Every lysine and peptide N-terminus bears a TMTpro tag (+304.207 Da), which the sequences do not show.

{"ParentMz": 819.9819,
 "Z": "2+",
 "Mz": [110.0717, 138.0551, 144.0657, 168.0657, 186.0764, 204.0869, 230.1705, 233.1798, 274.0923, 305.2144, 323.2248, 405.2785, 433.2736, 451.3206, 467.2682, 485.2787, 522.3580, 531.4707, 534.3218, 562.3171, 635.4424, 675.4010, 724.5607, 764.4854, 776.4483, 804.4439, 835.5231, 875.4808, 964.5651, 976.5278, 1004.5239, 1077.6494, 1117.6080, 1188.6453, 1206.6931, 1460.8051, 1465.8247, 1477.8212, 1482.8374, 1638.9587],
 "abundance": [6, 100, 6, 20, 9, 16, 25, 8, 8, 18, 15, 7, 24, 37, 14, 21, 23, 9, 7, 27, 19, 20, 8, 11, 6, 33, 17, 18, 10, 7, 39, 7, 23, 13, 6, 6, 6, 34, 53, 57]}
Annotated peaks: whole tag (305.2144), a1 (405.2785), b1 (433.2736), y1 (451.3206), y2 (522.3580), a2 (534.3218), b2 (562.3171), y3 (635.4424), b3 (675.4010), y4 (764.4854), a4 (776.4483), b4 (804.4439), y5 (835.5231), b5 (875.4808), y6 (964.5651), a6 (976.5278), b6 (1004.5239), y7 (1077.6494), b7 (1117.6080), b8 (1188.6453), y8 (1206.6931), parent (1638.9587)
Call: QELEAELAK (99%)
Modifications: only the fixed ones; Calculated monoisotopic mass: 1637.9485 Da; Explained intensity: 54%; Backbone bonds with an ion: 8 of 8; Organism: Homo sapiens; Measured neutral mass: 1637.949 Da

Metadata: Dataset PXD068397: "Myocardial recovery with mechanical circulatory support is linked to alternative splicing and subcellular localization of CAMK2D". organism=Homo sapiens. Protein cleavage by trypsin. Acquired on Q Exactive HF-X. Fragment peaks have been charge-reduced to 1+ wherever their charge could be determined.